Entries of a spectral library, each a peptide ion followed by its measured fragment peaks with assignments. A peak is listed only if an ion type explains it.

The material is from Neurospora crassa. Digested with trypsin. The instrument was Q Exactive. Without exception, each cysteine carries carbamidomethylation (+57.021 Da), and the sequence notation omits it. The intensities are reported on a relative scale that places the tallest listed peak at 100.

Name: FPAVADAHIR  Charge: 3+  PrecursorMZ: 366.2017
#1 110.072 <46%> = H immonium
#2 120.081 <100%> = F immonium
#3 141.103 <24%> = internal PA-28
#4 143.118 <37%> = internal AV-28
#5 158.093 <6%> = y1-17
#6 169.098 <25%> = internal PA
#7 171.113 <16%> = internal AV
#8 175.120 <42%> = y1
#9 213.136 <20%> = y3^2
#10 248.654 <15%> = y4^2
#11 268.166 <6%> = internal PAV
#12 288.203 <19%> = y2
#13 322.188 <28%> = internal AHI
#14 341.686 <12%> = y6^2
#15 425.263 <11%> = y3
#16 496.300 <33%> = y4
#17 611.325 <17%> = y5
#18 682.364 <40%> = y6
#19 781.433 <9%> = y7
Match probability: 0.99

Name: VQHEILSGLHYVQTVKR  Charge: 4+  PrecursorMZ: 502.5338
#1 110.072 <94%> = H immonium
#2 136.076 <14%> = Y immonium
#3 175.121 <42%> = y1
#4 240.135 <28%> = internal LSG-18
#5 258.145 <100%> = internal LSG
#6 303.216 <10%> = y2
#7 356.220 <16%> = internal EIL
#8 365.196 <8%> = b3
#9 402.286 <8%> = y3
#10 494.239 <10%> = b4
#11 515.799 <15%> = y8^2
#12 614.365 <31%> = y5-17
#13 631.389 <13%> = y5
#14 644.362 <9%> = y11^2
#15 730.460 <21%> = y6
#16 893.523 <27%> = y7
Match probability: 0.99

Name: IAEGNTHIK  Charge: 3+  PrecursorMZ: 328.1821
#1 102.056 <72%> = E immonium
#2 110.072 <100%> = H immonium
#3 129.103 <61%> = y1-18
#4 130.087 <42%> = y1-17
#5 147.113 <54%> = y1
#6 157.134 <39%> = a2
#7 185.129 <12%> = b2
#8 260.198 <30%> = y2
#9 352.198 <13%> = internal THI
#10 390.705 <18%> = y7-18^2
#11 397.257 <24%> = y3
#12 410.179 <50%> = internal GNTH
#13 498.306 <20%> = y4
#14 652.338 <9%> = y6-17
#15 669.370 <73%> = y6
#16 798.414 <14%> = y7
Match probability: 0.99